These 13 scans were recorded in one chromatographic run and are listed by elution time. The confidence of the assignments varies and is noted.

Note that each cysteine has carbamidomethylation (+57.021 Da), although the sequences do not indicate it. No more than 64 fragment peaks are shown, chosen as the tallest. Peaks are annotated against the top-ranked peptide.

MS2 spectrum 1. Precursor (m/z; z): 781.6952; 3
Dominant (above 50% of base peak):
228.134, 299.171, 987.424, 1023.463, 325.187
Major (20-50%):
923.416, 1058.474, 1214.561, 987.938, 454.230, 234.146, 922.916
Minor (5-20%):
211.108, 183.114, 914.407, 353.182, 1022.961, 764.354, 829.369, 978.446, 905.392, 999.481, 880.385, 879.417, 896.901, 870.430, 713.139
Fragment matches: {"b2": 228.134, "b3": 299.171, "y17^2 13C": 923.416, "y20^2": 1058.474, "y11": 1214.561, "y4": 454.230, "y2": 234.146, "y17^2": 922.916, "b2-NH3": 211.108, "y17-NH3^2": 914.407, "b4-NH3": 353.182, "y19^2": 1022.961, "y14^2": 764.354, "y9": 999.481, "y8": 870.430}
Assignment: LNAAESSE[+14.0157]NAQSQESSNKGYSK - 80%
Observed mass: 2342.064 Da

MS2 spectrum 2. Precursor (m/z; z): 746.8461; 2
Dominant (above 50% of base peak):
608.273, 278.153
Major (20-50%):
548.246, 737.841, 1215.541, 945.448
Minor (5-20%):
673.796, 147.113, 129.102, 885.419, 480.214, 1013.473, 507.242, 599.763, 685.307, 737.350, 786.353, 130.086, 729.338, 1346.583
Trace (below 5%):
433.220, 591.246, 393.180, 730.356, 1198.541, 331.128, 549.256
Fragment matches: {"y5": 608.273, "y2": 278.153, "b4": 548.246, "parent-H2O^2": 737.841, "b10": 1215.541, "y8": 945.448, "b11^2": 673.796, "y1": 147.113, "y1-H2O": 129.102, "b7": 885.419, "y4": 480.214, "b8": 1013.473, "b8^2": 507.242, "b10-NH3^2": 599.763, "b5": 685.307, "b6": 786.353, "y1-NH3": 130.086, "b11": 1346.583, "b3": 433.220, "y5-NH3": 591.246, "y3": 393.180, "internal QSD": 331.128}
Assignment: RFD[+14.0157]DHTVQSDMK - 50%; R[+14.0157]FDDHTVQSDMK - 35%
The doubt is over which residue is modified.
Observed mass: 1491.678 Da

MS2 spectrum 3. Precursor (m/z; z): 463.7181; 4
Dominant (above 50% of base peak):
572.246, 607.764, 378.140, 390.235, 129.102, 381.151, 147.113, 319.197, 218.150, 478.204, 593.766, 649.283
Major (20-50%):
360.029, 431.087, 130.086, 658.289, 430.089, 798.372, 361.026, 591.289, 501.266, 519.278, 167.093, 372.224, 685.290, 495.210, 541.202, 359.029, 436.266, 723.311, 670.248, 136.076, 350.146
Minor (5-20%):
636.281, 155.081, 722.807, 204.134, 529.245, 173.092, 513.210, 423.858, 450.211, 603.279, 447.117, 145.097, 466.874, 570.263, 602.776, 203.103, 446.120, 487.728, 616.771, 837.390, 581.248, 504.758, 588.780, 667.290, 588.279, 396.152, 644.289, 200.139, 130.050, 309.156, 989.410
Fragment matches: no ion series assigned
Assignment: unidentified
Observed mass: 1850.843 Da

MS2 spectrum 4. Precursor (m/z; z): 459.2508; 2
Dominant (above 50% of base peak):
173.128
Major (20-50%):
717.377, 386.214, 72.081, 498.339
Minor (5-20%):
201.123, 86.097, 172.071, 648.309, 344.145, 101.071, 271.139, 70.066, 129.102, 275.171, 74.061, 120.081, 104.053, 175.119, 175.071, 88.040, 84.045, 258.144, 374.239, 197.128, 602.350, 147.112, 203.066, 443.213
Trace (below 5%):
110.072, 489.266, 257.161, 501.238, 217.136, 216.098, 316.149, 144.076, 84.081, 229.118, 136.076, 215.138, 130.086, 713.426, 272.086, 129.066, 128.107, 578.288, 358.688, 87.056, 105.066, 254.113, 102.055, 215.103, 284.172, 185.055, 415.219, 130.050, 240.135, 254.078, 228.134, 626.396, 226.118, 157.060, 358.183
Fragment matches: no ion series assigned
Assignment: unknown
Observed mass: 916.487 Da

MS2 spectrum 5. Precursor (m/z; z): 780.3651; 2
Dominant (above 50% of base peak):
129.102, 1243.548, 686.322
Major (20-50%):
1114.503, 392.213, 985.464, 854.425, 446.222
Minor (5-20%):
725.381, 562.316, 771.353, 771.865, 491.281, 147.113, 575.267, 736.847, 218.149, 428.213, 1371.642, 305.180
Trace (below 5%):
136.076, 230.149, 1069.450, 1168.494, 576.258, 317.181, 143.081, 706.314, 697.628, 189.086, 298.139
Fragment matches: no ion series assigned
Assignment: no peptide assigned
Observed mass: 1558.716 Da

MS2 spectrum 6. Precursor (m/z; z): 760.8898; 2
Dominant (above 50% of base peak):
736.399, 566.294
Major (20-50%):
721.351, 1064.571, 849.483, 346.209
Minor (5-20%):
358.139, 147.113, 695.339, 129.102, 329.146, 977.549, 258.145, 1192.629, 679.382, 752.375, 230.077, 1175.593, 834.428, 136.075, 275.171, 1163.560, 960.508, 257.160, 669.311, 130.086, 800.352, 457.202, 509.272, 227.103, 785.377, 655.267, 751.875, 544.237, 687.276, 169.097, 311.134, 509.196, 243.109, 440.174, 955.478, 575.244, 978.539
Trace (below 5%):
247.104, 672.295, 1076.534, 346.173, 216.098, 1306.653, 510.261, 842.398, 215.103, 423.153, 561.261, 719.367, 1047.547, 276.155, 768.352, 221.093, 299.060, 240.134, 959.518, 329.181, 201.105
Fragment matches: {"y7": 736.399, "y5": 566.294, "y10": 1064.571, "y8": 849.483, "y3": 346.209, "y1": 147.113, "y1-H2O": 129.102, "b3": 329.146, "y9": 977.549, "y2-NH3": 258.145, "y11": 1192.629, "y6": 679.382, "parent-NH3^2": 752.375, "internal N[+0.9840]N": 230.077, "y11-NH3": 1175.593, "imm Y": 136.075, "y2": 275.171, "y9-NH3": 960.508, "y2-H2O": 257.160, "y1-NH3": 130.086, "b4": 457.202, "y4": 509.272, "b7": 785.377, "b6-NH3": 655.267, "parent-H2O^2": 751.875, "b5": 544.237, "b3-H2O": 311.134, "internal NQ": 243.109, "b4-NH3": 440.174, "b9": 955.478, "b6": 672.295, "internal QS": 216.098, "b8": 842.398, "b2": 215.103, "y7-NH3": 719.367, "y10-NH3": 1047.547, "b7-NH3": 768.352, "internal GY": 221.093, "y3-NH3": 329.181}
Assignment: VN[+0.9840]NQSQIGIGYAQK - 98%
Formula: C65H105N19O23
Observed mass: 1519.765 Da

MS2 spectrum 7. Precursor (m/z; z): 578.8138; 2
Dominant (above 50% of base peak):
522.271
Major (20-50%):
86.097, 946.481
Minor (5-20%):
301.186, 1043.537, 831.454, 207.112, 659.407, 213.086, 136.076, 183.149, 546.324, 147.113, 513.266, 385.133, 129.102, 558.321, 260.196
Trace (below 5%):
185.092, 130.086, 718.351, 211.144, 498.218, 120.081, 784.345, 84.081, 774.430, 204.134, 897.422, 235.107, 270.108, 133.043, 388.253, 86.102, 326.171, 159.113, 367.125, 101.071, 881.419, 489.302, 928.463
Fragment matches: no ion series assigned
Assignment: no reliable match
Observed mass: 1155.613 Da

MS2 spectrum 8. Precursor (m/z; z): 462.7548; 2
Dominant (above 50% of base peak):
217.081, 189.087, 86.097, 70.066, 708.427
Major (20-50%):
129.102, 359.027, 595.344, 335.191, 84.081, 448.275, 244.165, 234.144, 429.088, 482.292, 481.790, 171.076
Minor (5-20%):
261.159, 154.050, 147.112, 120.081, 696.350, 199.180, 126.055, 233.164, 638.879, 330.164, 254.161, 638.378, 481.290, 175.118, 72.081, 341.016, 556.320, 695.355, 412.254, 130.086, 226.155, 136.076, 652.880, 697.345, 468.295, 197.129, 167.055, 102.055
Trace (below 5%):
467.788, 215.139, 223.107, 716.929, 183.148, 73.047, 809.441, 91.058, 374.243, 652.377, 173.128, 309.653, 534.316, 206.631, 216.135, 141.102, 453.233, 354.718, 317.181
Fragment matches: no ion series assigned
Assignment: unassigned
Observed mass: 923.495 Da

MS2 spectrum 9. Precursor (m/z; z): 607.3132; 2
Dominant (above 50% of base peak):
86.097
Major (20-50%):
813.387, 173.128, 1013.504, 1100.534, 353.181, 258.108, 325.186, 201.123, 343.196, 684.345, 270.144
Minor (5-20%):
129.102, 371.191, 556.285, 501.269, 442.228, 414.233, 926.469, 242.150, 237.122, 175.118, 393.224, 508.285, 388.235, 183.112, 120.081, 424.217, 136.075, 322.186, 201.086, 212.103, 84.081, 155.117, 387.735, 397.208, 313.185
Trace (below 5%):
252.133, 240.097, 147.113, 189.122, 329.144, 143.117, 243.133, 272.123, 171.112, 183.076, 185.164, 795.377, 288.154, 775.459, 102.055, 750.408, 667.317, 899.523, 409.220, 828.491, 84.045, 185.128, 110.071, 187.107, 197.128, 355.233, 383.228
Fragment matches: no ion series assigned
Assignment: unknown
Observed mass: 1212.612 Da

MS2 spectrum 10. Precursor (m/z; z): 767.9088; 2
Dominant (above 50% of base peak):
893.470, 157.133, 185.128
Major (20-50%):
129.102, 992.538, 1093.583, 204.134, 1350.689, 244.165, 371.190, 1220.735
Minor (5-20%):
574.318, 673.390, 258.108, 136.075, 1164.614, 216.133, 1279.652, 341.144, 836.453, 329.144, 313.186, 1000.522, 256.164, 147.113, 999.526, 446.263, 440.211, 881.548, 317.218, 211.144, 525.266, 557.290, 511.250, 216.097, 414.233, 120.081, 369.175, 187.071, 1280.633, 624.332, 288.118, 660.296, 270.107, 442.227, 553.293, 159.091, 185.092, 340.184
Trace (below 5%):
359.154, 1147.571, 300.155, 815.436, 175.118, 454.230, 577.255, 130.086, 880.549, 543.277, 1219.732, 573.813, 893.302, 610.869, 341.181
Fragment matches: no ion series assigned
Assignment: unidentified
Observed mass: 1533.803 Da

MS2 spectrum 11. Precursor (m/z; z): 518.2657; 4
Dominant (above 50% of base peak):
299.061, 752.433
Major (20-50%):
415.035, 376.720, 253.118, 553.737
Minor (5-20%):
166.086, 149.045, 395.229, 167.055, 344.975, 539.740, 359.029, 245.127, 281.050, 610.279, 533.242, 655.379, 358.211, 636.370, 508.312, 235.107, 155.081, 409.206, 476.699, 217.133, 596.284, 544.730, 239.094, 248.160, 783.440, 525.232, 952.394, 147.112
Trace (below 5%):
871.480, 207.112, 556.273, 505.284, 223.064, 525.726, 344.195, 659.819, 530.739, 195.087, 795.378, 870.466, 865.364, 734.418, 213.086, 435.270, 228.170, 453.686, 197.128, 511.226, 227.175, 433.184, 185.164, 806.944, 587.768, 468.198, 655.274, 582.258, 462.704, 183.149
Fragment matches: no ion series assigned
Assignment: no confident match
Observed mass: 2069.034 Da

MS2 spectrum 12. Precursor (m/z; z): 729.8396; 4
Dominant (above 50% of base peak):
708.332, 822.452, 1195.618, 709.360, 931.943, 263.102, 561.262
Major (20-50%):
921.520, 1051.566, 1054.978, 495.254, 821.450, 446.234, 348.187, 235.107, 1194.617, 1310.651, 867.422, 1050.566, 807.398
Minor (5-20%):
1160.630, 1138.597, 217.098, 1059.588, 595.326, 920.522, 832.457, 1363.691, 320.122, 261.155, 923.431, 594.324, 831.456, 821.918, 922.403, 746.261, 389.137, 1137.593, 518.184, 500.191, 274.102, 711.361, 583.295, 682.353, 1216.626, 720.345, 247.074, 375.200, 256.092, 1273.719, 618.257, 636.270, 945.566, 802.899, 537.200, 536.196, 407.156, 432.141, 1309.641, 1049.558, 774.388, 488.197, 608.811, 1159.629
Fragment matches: {"y6": 708.332, "b17^2": 931.943, "y5": 561.262, "b19^2": 1054.978, "y4": 446.234, "b16^2": 867.422, "y7": 807.398, "b12": 1363.691, "b2": 261.155, "y25^3": 923.431, "internal SGE": 274.102, "b5": 583.295, "b12^2": 682.353, "b11": 1216.626, "b7-NH3": 720.345, "b3": 375.200, "internal SGE-H2O": 256.092, "b15^2": 802.899, "b14^2": 774.388, "b11^2": 608.811}
Assignment: FLNHAGPQTIHFPSGEEMDVFDAAER with an M+1 precursor - 99%
Formula: C129H187N35O41S
Observed mass: 2915.329 Da (M+1 peak)

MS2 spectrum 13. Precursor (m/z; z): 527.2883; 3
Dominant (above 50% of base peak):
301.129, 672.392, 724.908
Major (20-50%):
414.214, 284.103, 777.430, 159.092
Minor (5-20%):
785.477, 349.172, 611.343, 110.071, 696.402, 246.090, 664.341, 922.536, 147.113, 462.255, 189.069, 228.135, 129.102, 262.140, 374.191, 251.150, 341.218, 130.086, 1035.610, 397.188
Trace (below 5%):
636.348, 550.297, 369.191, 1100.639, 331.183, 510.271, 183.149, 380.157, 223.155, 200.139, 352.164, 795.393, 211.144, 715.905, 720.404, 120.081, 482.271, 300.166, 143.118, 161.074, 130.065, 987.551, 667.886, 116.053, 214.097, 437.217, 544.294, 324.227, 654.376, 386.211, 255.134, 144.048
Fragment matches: no ion series assigned
Assignment: unidentified
Observed mass: 1578.843 Da

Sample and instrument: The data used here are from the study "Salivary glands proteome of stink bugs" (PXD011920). Comparative proteomics of salivary glands from two phytophagous stink bugs, the invasive brown marmorated stink bug and the native southern green stink bug, to characterise salivary proteins potentially involved in plant-insect interactions. Salivary glands were dissected from mature females of each species and analysed by LC-MS/MS. Salivary glands of four mature females per species dissected, sonicated in extraction buffer, centrifuged; reduced, alkylated, 2D Clean-Up Kit, in-solution trypsin digestion; nanoLC-ESI Q Exactive Plus, positive mode. The peptides result from digestion with trypsin. The mass spectrometer was Q Exactive Plus.